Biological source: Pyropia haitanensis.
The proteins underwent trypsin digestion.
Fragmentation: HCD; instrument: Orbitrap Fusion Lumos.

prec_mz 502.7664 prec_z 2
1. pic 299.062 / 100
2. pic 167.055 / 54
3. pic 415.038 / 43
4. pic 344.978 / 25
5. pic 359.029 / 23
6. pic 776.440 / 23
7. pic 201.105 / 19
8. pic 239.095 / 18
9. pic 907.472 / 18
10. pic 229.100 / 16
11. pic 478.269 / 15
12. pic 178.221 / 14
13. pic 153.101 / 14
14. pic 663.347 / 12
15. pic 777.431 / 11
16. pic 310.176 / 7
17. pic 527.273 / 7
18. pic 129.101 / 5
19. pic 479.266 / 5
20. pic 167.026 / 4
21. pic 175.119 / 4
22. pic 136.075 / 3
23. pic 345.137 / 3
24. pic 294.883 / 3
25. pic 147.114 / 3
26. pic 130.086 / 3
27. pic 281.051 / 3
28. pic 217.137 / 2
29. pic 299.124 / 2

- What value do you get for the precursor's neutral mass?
  1003.518 Da [(m/z − 1.00728) × 2].

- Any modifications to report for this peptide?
  No, none.

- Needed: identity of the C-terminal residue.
  Lysine (K).

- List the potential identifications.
  PMIANPAYK
Certainty: 0.99

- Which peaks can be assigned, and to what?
  776.440,y7
201.105,a2
907.472,y8
229.100,b2
478.269,y4
663.347,y6
310.176,y2
527.273,b5
129.101,y1-H2O
136.075,Imm-Y
147.114,y1
130.086,y1-NH3

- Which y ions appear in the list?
  y1, y2, y4, y6, y7 and y8.